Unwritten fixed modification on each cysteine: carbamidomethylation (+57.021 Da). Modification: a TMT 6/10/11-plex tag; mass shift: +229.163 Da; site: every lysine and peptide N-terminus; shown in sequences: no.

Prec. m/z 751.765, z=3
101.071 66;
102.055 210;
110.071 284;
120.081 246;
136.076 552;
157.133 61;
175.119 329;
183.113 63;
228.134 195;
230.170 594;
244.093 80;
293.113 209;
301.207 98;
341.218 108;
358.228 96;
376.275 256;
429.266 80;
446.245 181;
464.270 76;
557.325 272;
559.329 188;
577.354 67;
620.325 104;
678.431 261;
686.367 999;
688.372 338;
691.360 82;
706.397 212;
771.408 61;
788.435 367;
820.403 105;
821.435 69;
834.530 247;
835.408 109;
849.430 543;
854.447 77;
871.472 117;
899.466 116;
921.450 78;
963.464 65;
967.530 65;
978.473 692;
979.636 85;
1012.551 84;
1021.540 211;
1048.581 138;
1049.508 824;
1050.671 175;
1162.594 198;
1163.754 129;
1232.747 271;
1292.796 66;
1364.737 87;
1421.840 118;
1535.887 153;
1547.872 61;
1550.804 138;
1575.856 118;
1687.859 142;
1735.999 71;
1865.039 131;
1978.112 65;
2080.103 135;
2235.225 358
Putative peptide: AYLEVTDVIADRPPPVIR
How sure: probable
Next best: -
PTMs: only the fixed ones | Theoretical neutral mass: 2252.2732 Da | Explained intensity: 29% | Bonds covered: 8 of 17 | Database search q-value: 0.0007 | Source protein: Roundabout homolog 1 (ROBO1, Q9Y6N7) | Stretches of unproven order: V5-D7, V8-D11, P13-I17
Peaks accounted for: tag ion 230.17; imm Y 136.08; b12++ 788.44; y1+ 175.12; y11+ 1232.75; y6+ 678.43; y7+ 834.53; b4+ 706.40; b7+ 1021.54; imm E 102.06; b12+ 1575.86; b1+ 301.21; b2+ 464.27; b3+ 577.35; a12+ 1547.87

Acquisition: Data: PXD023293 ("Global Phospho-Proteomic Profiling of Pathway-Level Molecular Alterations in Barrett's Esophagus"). Taxon: Homo sapiens. Proteolysis was carried out with trypsin. The measurements were made on Q Exactive HF-X. Multiply charged fragments may be listed at their singly charged m/z, since the data were charge-deconvoluted.